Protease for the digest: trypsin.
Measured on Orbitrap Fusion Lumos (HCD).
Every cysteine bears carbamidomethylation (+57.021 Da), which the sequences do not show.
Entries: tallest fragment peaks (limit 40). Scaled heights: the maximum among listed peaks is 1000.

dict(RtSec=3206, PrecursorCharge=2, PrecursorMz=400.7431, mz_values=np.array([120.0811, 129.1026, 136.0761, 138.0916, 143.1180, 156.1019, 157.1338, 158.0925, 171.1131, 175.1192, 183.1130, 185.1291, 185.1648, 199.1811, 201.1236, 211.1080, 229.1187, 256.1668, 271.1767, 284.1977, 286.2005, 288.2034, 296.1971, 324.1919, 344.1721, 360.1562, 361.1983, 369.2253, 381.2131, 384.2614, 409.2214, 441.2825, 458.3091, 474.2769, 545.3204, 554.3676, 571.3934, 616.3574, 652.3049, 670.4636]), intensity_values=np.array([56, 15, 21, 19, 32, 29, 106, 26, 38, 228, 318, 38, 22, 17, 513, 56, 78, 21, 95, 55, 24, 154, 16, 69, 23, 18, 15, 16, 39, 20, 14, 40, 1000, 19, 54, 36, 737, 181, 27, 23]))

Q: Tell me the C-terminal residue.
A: Residue: arginine (R).

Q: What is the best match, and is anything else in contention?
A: ALAAIWR, confident

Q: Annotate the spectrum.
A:
y1 +R	175.1192
y2 +W	361.1983
y4 +AI	545.3204
y5 +A	616.3574
b2 +AL	185.1291
b3 +A	256.1668
y1-NH3	158.0925
y2-NH3	344.1721
a2	157.1338